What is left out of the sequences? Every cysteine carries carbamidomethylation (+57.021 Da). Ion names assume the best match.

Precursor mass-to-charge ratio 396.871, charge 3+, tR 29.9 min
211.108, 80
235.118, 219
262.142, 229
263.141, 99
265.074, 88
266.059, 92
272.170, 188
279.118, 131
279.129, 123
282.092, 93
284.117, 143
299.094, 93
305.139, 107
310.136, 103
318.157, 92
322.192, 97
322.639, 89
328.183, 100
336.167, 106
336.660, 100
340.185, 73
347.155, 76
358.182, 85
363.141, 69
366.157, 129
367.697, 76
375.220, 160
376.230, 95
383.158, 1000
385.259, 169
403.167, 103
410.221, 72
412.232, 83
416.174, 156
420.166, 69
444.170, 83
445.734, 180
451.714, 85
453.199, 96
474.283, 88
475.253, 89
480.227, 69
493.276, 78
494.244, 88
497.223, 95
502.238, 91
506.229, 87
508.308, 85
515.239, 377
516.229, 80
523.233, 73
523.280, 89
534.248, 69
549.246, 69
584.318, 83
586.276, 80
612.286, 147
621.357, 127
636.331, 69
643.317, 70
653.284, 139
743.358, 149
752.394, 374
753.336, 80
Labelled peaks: 262.142: y2+ | 367.697: y6-H2O++ | 375.220: y3+ | 474.283: y4+ | 621.357: y5+ | 752.394: y6+
Best match: TTPHMFVIDK (0.90)
PTMs: none | Calculated mass: 1187.6009 Da | Explained intensity: 13% | Cleavages seen: 5 of 9 | Protein: Thiol-disulfide isomerase and thioredoxin (CCNA_00220, A0A0H3C425) | Protein positions: 134-143 | Neutral mass: 1187.591 Da | Residues whose order the peaks leave open: T1-H4, D9-K10

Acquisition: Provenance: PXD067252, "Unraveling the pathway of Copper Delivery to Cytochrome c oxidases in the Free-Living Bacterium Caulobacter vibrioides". Species of origin: Caulobacter vibrioides NA1000. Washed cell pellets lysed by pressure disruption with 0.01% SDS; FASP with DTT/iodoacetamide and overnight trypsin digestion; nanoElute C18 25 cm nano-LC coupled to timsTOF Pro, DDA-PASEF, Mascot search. Conditions of this sample: strain: NA1000; material: whole cells. Digestion of the proteins employed trypsin. Instrument: timsTOF Pro.